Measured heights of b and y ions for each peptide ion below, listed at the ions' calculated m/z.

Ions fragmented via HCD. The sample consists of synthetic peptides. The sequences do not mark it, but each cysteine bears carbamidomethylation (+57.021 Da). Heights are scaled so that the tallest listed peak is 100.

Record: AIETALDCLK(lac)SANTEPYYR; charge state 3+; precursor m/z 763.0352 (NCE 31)
175.119: 100 y(1)
185.128: 47 b(2)
299.653: 1 y(4) 2+
314.171: 9 b(3)
338.182: 10 y(2)
415.219: 13 b(4)
486.256: 5 b(5)
501.246: 4 y(3)
598.298: 81 y(4)
599.340: 5 b(6)
637.818: 1 b(11) 2+
707.354: 5 y(11) 2+
714.367: 28 b(7)
727.341: 11 y(5)
780.882: 2 b(14) 2+
828.389: 25 y(6)
874.398: 3 b(8)
942.432: 42 y(7)
1013.469: 19 y(8)
1100.501: 31 y(9)
1187.598: 6 b(10)
1300.617: 13 y(10)
1413.701: 4 y(11)

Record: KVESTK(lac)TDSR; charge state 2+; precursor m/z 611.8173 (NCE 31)
175.119: 22 y(1)
228.171: 10 b(2)
262.151: 100 y(2)
357.213: 3 b(3)
377.178: 8 y(3)
444.245: 2 b(4)
478.226: 10 y(4)
779.389: 19 y(6)
866.421: 25 y(7)
961.484: 24 b(8)
995.464: 89 y(8)
1094.532: 21 y(9)

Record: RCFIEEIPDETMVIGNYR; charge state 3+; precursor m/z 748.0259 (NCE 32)
175.119: 54 y(1)
338.182: 18 y(2)
418.192: 10 b(6) 2+
452.225: 16 y(3)
509.247: 63 y(4)
541.769: 7 y(9) 2+
577.292: 15 b(4)
622.331: 50 y(5)
645.295: 4 b(10) 2+
706.334: 12 b(5)
721.399: 61 y(6)
810.873: 9 b(13) 2+
833.393: 5 y(14) 2+
835.377: 100 b(6)
852.440: 41 y(7)
895.926: 3 b(15) 2+
948.461: 92 b(7)
953.487: 26 y(8)
963.469: 4 y(16) 2+
1034.479: 15 b(17) 2+
1043.485: 3 y(17) 2+
1082.530: 5 y(9)
1160.541: 9 b(9)
1197.557: 34 y(10)
1289.583: 2 b(10)
1294.610: 33 y(11)
1390.631: 5 b(11)
1407.694: 11 y(12)

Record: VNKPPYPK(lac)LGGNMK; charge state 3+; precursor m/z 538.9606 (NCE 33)
147.113: 15 y(1)
214.119: 15 b(2)
268.663: 2 b(5) 2+
278.153: 10 y(2)
310.165: 2 y(6) 2+
342.214: 3 b(3)
392.196: 3 y(3)
439.266: 8 b(4)
449.218: 6 y(4)
458.750: 44 y(8) 2+
498.779: 3 b(8) 2+
506.239: 44 y(5)
536.319: 4 b(5)
540.281: 7 y(9) 2+
588.808: 6 y(10) 2+
619.323: 50 y(6)
637.334: 100 y(11) 2+
699.382: 12 b(6)
701.382: 16 y(12) 2+
758.403: 4 y(13) 2+
796.435: 7 b(7)
819.439: 16 y(7)
916.492: 67 y(8)
1079.555: 5 y(9)
1176.608: 22 y(10)
1273.661: 30 y(11)

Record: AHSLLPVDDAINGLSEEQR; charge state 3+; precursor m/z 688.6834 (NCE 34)
175.119: 22 y(1)
303.178: 20 y(2)
432.220: 13 y(3)
561.263: 15 y(4)
616.299: 4 y(11) 2+
648.295: 68 y(5)
761.379: 18 y(6)
818.400: 55 y(7)
932.443: 100 y(8)
1045.527: 15 y(9)
1116.564: 3 y(10)
1231.591: 2 y(11)
1346.618: 2 y(12)

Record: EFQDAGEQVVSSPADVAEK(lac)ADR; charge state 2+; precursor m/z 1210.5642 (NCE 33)
175.119: 47 y(1)
290.146: 9 y(2)
361.183: 12 y(3)
520.204: 9 b(4)
561.299: 21 y(4)
591.241: 13 b(5)
761.379: 20 y(6)
777.305: 6 b(7)
860.447: 42 y(7)
975.474: 9 y(8)
1143.564: 89 y(10)
1230.596: 54 y(11)
1317.628: 100 y(12)
1416.697: 86 y(13)
1515.765: 35 y(14)
1643.823: 10 y(15)
1829.888: 12 y(17)

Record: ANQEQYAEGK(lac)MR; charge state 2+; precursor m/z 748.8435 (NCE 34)
175.119: 91 y(1)
186.087: 26 b(2)
306.159: 14 y(2)
314.146: 27 b(3)
443.188: 16 b(4)
506.276: 9 y(3)
563.297: 82 y(4)
692.340: 32 y(5)
763.377: 94 y(6)
926.440: 100 y(7)
1054.499: 82 y(8)
1183.541: 74 y(9)

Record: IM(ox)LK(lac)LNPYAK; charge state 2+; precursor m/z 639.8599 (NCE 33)
147.113: 55 y(1)
218.150: 24 y(2)
261.127: 78 b(2)
374.211: 20 b(3)
381.213: 9 y(3)
453.258: 7 y(7) 2+
478.266: 91 y(4)
509.800: 4 y(8) 2+
574.327: 14 b(4)
583.318: 20 y(9) 2+
592.309: 37 y(5)
687.411: 4 b(5)
705.393: 66 y(6)
801.454: 10 b(6)
905.509: 60 y(7)
1018.593: 100 y(8)
1132.607: 9 b(9)
1165.629: 17 y(9)